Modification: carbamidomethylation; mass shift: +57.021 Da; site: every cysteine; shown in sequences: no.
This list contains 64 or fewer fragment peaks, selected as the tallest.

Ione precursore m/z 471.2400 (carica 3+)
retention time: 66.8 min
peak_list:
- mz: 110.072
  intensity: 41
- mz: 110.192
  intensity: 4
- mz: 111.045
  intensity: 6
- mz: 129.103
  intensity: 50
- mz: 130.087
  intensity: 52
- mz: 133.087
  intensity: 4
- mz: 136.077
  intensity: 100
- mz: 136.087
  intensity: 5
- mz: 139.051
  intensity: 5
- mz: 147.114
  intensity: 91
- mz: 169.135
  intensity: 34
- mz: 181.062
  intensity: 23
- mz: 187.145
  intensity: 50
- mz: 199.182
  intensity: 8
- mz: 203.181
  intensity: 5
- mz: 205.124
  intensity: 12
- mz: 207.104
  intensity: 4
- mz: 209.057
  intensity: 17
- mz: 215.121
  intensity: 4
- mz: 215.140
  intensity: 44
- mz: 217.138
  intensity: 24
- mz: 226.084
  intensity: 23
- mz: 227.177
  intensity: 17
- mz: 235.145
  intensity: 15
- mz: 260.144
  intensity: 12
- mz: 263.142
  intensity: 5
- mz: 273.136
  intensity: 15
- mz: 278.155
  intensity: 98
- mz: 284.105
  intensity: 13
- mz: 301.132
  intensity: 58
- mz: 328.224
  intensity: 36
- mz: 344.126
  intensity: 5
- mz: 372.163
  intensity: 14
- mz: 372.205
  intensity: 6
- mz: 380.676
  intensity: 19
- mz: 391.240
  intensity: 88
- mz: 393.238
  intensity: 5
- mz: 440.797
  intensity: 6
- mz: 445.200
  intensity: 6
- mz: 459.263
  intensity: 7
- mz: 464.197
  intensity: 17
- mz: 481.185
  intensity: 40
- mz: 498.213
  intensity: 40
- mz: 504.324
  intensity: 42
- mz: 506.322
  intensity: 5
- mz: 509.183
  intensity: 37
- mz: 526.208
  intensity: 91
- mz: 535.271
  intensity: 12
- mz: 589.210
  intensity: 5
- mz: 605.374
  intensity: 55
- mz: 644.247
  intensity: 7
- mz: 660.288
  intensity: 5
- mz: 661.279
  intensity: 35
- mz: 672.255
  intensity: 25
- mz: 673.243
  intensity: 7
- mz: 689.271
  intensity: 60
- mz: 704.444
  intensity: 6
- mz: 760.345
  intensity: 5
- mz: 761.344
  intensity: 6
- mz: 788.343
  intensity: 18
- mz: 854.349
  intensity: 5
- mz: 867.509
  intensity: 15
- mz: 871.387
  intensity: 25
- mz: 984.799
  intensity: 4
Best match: ENYHYVTILMK with an M+1 precursor [probable]
Modifications: none; Calculated mass: 1409.7013 Da; Matched intensity: 70%; Cleavages seen: 7 of 10; Protein match: Nucleotide triphosphate diphosphatase NUDT15 (NUDT15, Q9NV35); Position in protein: 88-98; Protein's organism: Homo sapiens; Observed mass: 1410.698 Da (M+1 peak); Residues whose order the peaks leave open: E1-H4
Labelled peaks:
mz,ion
110.07,Imm-H
129.10,y1-H2O
130.09,y1-NH3
136.08,Imm-Y
147.11,y1
187.15,TI-CO internal
199.18,IL-CO internal
215.14,TI internal
226.08,b2-H2O
227.18,IL internal
235.15,YV-CO internal
260.14,y2-H2O
263.14,YV internal
273.14,YH-CO internal
278.16,y2
301.13,YH internal
328.22,TIL internal
391.24,y3
445.20,b7-H2O²⁺
464.20,YHY internal
504.32,y4
526.21,b4-H2O
605.37,y5
689.27,b5-H2O
704.44,y6
788.34,b6-H2O
867.51,y7

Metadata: This sample is of Homo sapiens origin. Proteins were cut into peptides with trypsin. Precursor fragmentation: HCD.